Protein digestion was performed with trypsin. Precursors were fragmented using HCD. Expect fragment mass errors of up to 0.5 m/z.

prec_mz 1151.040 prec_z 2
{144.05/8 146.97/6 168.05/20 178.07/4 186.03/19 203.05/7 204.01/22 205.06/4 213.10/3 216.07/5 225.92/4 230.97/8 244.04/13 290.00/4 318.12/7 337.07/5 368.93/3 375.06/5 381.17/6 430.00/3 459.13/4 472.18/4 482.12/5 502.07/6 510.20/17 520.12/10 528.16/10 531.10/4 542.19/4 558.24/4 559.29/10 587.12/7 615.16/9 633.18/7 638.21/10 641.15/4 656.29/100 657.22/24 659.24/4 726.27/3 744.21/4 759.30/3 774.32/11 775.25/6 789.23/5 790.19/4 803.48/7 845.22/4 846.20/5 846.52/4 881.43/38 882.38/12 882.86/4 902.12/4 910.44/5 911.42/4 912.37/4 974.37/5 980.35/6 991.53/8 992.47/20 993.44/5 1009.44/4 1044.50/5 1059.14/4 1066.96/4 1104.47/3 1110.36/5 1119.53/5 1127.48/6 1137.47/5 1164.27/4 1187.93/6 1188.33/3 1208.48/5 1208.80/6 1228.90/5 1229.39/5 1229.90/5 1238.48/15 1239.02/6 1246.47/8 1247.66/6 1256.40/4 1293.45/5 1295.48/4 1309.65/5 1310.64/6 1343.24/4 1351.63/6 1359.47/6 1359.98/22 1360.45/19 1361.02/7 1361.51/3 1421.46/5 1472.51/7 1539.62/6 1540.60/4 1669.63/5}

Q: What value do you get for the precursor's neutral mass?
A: Evaluating 2 × (m/z − 1.00728) gives 2300.065 Da.

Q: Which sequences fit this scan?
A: TESSDIETETAQQPQPPSVEK, confident, 99%

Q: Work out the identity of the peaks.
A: 146.97 (y1), 203.05 (a2), 213.10 (b2-H2O), 230.97 (b2), 290.00 (a3), 318.12 (b3), 375.06 (y3), 502.07 (b5-H2O), 520.12 (b5), 542.19 (y5-NH3), 559.29 (y5), 615.16 (b6-H2O), 633.18 (b6), 638.21 (y6-H2O), 656.29 (y6), 657.22 (y6 M+1), 744.21 (b7-H2O), 845.22 (b8-H2O), 881.43 (y8), 882.38 (y8 M+1), 974.37 (b9-H2O), 991.53 (y9-H2O), 1009.44 (y9), 1119.53 (y10-H2O), 1137.47 (y10), 1309.65 (y12), 1539.62 (y14), 1540.60 (y14 M+1)

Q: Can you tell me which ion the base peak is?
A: m/z: 656.29 | Ion: y6 | Description: the last 6 residues (PPSVEK), charge 1+

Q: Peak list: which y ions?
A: y1, y3, y5, y6, y8, y9, y10, y12 and y14.

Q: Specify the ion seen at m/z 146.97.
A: You are looking at y1 at m/z 146.97, which corresponds to the last residue (K), charge 1+.

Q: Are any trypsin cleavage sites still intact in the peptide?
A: Missed sites: 0.